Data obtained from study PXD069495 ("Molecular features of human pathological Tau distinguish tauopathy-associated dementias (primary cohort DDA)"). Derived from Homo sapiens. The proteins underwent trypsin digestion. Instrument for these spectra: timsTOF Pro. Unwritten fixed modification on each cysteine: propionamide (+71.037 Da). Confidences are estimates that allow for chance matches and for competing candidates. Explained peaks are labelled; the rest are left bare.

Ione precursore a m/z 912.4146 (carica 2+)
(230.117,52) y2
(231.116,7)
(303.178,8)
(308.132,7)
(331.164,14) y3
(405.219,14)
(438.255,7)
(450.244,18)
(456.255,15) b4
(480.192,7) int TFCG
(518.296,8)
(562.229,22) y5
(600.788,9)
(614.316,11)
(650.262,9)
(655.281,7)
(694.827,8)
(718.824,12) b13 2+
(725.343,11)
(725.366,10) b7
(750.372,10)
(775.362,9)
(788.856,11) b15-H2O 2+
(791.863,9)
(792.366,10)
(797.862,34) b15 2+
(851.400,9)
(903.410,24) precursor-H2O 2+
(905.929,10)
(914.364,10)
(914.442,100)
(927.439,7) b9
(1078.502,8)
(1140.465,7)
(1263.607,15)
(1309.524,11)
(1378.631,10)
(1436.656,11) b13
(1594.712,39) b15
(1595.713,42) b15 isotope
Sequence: EGLRPGDTTSTFCGTPN
Match confidence: probable, 90%
Also possible: nothing close
Chemical formula: C75H118N22O29S
Precursor error: -0.5 ppm
Intensity explained: 47%
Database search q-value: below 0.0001
Source protein: Protein kinase C iota type (PRKCI, P41743)
Taxon: Homo sapiens
Termini: one end was not made by the enzyme
Stretches of unproven order: E1-R4, P5-D7, S10-F12, P16-N17